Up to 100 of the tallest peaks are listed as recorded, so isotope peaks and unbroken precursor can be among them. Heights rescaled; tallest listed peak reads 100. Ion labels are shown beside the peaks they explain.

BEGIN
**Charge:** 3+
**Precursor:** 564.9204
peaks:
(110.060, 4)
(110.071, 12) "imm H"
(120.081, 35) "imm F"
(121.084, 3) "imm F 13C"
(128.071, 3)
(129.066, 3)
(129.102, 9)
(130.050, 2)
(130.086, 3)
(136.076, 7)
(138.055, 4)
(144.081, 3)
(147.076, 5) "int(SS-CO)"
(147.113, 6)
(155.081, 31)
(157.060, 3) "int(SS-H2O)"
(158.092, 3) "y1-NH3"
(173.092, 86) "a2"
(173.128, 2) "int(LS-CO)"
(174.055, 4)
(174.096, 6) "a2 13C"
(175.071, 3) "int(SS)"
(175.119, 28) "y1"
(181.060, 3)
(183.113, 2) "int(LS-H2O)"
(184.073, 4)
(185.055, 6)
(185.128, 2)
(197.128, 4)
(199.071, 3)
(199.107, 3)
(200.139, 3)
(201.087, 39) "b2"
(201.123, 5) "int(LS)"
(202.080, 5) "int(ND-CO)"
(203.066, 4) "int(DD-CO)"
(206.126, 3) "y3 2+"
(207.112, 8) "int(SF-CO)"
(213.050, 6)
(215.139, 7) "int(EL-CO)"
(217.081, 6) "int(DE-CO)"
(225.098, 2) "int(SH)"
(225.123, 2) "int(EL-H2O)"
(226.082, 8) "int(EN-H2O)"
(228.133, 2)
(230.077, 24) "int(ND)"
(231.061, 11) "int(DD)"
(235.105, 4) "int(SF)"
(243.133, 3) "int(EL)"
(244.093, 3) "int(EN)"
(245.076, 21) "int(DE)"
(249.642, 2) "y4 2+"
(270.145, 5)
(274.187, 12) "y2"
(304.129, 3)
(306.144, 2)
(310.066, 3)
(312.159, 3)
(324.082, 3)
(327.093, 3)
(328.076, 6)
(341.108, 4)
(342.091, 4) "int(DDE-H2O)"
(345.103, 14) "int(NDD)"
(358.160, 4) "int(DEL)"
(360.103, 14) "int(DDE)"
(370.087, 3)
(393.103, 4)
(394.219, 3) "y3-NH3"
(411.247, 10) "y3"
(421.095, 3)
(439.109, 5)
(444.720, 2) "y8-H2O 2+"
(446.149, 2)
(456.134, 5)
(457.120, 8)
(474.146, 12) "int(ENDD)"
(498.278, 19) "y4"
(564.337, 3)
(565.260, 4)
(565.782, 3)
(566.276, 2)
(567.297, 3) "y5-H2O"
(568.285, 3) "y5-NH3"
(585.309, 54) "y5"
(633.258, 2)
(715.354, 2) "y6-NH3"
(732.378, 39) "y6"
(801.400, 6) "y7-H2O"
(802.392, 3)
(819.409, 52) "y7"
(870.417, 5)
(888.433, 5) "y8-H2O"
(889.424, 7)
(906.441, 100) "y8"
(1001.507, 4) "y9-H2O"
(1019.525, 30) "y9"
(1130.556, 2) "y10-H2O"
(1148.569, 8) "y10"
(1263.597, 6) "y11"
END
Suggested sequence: AENDDELSSFSSHVR
ID confidence: 99%
PTMs: none | Calculated mass: 1691.7387 Da | Share of listed intensity explained: 78% | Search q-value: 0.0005 | Source protein: Transcription factor Adf-1 (LOC118265589, A0A9R0EHQ3) | Position in protein: 170-184 | Measured neutral mass: 1691.739 Da | Stretches of unproven order: A1-E2, N3-D4

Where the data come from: Organisms in this study: Spodoptera frugiperda and Trichoplusia ni. Sample details: strain: Sf21; material: cells; extract: tryptic peptides, high pH reversed-phase prefractionated; method: MaxQuant Andromeda peak list, HCD FTMS. The sample was digested using trypsin. Fragment peaks have been charge-reduced to 1+ wherever their charge could be determined.